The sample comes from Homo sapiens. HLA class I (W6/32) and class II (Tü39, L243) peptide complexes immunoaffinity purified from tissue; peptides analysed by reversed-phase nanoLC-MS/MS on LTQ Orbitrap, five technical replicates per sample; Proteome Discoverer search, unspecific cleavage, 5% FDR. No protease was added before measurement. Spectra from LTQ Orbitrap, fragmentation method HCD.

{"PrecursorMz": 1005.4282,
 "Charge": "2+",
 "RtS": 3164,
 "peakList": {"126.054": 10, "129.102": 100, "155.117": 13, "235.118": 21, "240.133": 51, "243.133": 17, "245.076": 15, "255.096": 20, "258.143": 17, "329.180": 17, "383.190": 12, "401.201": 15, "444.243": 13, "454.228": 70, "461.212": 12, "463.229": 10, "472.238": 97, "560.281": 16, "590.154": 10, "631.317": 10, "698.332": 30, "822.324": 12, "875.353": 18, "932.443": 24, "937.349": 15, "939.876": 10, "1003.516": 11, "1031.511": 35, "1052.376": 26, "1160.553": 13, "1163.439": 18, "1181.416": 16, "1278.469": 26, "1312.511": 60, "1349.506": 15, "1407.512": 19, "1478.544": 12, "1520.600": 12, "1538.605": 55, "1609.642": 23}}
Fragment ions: 472.238 = b4 | 454.228 = b4-H2O | 1312.511 = y11 | 1538.605 = y13 | 240.133 = EK-H2O internal | 1031.511 = b9 | 698.332 = b6 | 932.443 = b8 | 1609.642 = y14 | 235.118 = PH internal | 255.096 = b2-H2O | 875.353 = b15 2+ | 258.143 = EK internal | 243.133 = y2-H2O | 329.180 = EKA internal | 560.281 = PEPHV internal | 401.201 = b3 | 245.076 = ED internal | 1160.553 = b10 | 444.243 = a4 | 383.190 = b3-H2O | 1520.600 = y13-H2O | 461.212 = PEPH internal | 1003.516 = a9 | 939.876 = b16 2+ | 463.229 = EPHV internal
Top hit: [+42.0106]-TEKAPEPHVEEDDDDEL (high, 99%)
Modifications: acetylation on the N-terminus | Formula: C83H124N20O38 | Monoisotopic mass: 2008.8385 Da | Share of listed intensity explained: 70% | Protein match: Rho GDP-dissociation inhibitor 2 (ARHGDIB, P52566) | Protein positions: 2-18 | Protein's organism: Homo sapiens | Residues the ladder does not order: T1-K3, P5-E6, P7-H8, E11-D15